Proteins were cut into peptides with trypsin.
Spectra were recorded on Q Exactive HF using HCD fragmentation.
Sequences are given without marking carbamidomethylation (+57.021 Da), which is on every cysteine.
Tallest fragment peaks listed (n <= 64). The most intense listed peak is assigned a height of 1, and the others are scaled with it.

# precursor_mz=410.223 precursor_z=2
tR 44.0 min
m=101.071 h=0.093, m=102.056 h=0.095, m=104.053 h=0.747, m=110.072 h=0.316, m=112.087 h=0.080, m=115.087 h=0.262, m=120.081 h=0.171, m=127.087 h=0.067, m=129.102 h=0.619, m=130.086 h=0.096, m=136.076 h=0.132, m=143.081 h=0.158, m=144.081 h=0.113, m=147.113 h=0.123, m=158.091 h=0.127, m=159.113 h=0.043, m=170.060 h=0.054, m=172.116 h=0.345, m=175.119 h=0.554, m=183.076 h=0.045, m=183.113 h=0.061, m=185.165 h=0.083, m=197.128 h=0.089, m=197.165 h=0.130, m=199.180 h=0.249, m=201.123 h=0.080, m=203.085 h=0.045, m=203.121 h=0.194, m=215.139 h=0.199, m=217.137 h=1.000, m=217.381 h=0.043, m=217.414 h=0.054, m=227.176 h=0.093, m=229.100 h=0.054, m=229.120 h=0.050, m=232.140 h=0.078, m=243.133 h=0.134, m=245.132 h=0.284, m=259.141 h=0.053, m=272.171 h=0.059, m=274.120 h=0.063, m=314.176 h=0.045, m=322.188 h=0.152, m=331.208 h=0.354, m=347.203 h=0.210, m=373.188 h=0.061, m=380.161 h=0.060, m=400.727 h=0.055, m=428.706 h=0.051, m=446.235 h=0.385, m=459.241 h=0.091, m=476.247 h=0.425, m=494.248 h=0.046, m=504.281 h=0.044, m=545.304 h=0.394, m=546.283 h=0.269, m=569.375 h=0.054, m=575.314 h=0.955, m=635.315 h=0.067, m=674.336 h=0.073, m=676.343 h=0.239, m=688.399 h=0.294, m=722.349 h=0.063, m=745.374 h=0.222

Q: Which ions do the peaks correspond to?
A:
- 217.137: a2
- 575.314: y5
- 104.053: immonium M
- 175.119: y1
- 476.247: y4
- 688.399: y6
- 245.132: b2
- 347.203: y3
- 158.091: y1-NH3
- 102.056: immonium E
- 112.087: immonium R-NH3
- 259.141: y2-NH3

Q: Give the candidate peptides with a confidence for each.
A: MLVEATR
Posterior probability: 99%